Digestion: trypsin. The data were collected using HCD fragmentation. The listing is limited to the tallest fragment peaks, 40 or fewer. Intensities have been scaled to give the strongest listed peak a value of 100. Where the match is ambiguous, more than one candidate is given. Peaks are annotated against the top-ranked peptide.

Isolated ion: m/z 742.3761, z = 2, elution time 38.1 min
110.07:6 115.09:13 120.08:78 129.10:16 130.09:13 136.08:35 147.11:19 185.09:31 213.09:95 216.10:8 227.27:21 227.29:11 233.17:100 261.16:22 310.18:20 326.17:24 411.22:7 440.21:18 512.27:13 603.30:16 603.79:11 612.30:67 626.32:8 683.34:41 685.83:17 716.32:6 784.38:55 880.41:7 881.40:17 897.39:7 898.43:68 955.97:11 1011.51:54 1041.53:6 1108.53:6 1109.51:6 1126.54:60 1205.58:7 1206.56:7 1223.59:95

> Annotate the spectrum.
147.11 is y1 +K, 310.18 is y2 +Y, 411.22 is y3 +T, 512.27 is y4 +T, 626.32 is y5 +N, 683.34 is y6 +G, 784.38 is y7 +T, 898.43 is y8 +N, 1011.51 is y9 +L, 1126.54 is y10 +D, 1223.59 is y11 +P, 612.30 is y11(2+), 685.83 is y12(2+) +F, 261.16 is b2 +IF, 129.10 is y1-H2O, 130.09 is y1-NH3, 880.41 is y8-H2O, 881.40 is y8-NH3, 1108.53 is y10-H2O, 1109.51 is y10-NH3, 1205.58 is y11-H2O, 1206.56 is y11-NH3, 603.30 is y11-H2O(2+), 603.79 is y11-NH3(2+), 233.17 is a2, 185.09 is PD-CO internal, 213.09 is PD internal, 216.10 is NT internal, 326.17 is PDL internal, 440.21 is PDLN internal, 120.08 is F immonium, 136.08 is Y immonium

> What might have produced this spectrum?
IFPDLNTGNTTYK
Estimated probability: 0.99
Close rivals: n/a

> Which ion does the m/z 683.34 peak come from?
The ion observed at m/z 683.34 is y6. It represents the last 6 residues (GNTTYK), charge 1+.

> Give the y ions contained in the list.
y1, y2, y3, y4, y5, y6, y7, y8, y9, y10, y11 and y12.

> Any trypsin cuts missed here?
None present.

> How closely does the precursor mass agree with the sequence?
theoretical_mz=742.3750; error=+1.5 ppm.